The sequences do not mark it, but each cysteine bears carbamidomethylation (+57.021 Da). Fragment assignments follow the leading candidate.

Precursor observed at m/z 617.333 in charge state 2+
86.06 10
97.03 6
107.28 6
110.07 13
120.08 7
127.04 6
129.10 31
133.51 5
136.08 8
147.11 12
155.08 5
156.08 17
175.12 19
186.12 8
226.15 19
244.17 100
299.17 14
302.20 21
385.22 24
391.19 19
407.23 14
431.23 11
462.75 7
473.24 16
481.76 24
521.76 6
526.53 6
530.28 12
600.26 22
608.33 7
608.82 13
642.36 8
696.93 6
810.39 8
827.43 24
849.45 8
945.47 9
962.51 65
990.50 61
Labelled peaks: {"y1-H2O": 129.10, "imm Y": 136.08, "y1": 147.11, "y2-H2O": 226.15, "y2": 244.17, "b3": 385.22, "y3": 407.23, "y9-H2O++": 530.28, "parent-H2O++": 608.33, "parent-NH3++": 608.82, "b5": 642.36, "b7": 827.43, "y7": 849.45, "a8": 962.51, "b8": 990.50}
Hits:
* RLDKEGQYPK (prob. 0.99)
Formula: C54H88N16O17; Calculated monoisotopic mass: 1232.6513 Da; Share of listed intensity explained: 60%; Bond coverage: 5 of 9; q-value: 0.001; Protein match: Complement C3 (C3, A0A8M1FPW0); Neutral mass: 1232.651 Da; Residues whose order the peaks leave open: R1-D3, K4-E5, G6-Q7

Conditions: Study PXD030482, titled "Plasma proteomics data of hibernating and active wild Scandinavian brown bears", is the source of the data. This sample is of Ursus arctos arctos origin. Sample details: material: blood plasma (EDTA); extract: 50K MWCO filter permeate. The digesting enzyme was trypsin. Instrument: Q Exactive HF; fragmentation: HCD.